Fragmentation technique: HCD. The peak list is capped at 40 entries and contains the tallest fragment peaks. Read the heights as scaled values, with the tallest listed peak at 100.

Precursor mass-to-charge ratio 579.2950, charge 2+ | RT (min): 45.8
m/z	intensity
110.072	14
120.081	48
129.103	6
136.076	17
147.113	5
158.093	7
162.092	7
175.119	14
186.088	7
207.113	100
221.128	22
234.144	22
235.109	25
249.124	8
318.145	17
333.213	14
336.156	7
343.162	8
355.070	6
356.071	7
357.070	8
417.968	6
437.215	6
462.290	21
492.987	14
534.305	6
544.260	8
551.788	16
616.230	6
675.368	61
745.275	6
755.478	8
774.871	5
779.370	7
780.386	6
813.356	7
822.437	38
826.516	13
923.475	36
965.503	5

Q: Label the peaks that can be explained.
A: 207.113 a2, 675.368 y7, 120.081 imm F, 822.437 y8, 923.475 y9, 235.109 b2, 221.128 int(FT-CO), 234.144 y2, 318.145 b3-H2O, 333.213 y3, 343.162 int(GADV), 249.124 int(FT), 336.156 b3, 129.103 y1-H2O, 147.113 y1

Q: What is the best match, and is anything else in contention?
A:
- SFTFGADVVSK - 0.99

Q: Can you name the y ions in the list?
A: y1, y2, y3, y7, y8 and y9.

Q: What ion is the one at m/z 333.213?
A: The signal at m/z 333.213 is annotated y3: the last 3 residues (VSK), charge 1+.